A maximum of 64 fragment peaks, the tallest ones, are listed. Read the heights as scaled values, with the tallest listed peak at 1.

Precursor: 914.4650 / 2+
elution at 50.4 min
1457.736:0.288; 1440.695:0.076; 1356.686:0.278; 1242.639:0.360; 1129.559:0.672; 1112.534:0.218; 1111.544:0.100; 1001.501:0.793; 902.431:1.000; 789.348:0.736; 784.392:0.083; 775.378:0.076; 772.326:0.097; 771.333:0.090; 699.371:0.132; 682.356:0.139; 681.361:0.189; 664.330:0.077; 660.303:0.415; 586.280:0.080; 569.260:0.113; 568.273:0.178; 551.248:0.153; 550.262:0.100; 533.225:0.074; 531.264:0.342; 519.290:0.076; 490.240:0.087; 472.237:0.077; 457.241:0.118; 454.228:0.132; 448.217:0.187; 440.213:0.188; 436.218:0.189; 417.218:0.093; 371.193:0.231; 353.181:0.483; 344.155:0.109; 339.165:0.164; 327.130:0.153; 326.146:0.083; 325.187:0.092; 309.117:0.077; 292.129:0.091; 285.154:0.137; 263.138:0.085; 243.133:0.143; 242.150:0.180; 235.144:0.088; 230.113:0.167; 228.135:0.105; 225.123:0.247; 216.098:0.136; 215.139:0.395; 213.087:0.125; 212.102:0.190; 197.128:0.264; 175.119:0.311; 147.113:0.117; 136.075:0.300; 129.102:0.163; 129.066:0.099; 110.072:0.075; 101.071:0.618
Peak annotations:
  175.119 y_1 +R
  417.218 y_3 +NQ
  531.264 y_4 +N
  660.303 y_5 +E
  789.348 y_6 +E
  902.431 y_7 +I
  1001.501 y_8 +V
  1129.559 y_9 +Q
  1242.639 y_10 +L
  1356.686 y_11 +N
  1457.736 y_12 +T
  243.133 b_2 +EI
  371.193 b_3 +Q
  472.237 b_4 +T
  586.280 b_5 +N
  699.371 b_6 +L
  771.333 y_6-H2O
  772.326 y_6-NH3
  1111.544 y_9-H2O
  1112.534 y_9-NH3
  1440.695 y_12-NH3
  784.392 y_13-H2O^2+
  225.123 b_2-H2O
  353.181 b_3-H2O
  454.228 b_4-H2O
  568.273 b_5-H2O
  569.260 b_5-NH3
  681.361 b_6-H2O
  215.139 a_2
  212.102 int(QT-H2O)
  216.098 int(TN)
  228.135 int(NL)
  230.113 int(QT)
  242.150 int(IQ)
  326.146 int(QTN-H2O)
  344.155 int(QTN)
  457.241 int(IQTN)
  101.071 Q immonium
Best candidate: EIQTNLQVIEENNQR
Probability: 0.99
Alternative assignments: none in contention
Formula: C75H126N24O29
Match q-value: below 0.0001
Precursor neutral mass: 1826.915 Da

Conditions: The sample derives from Drosophila melanogaster. Protease used: trypsin. Measured on Q Exactive (HCD).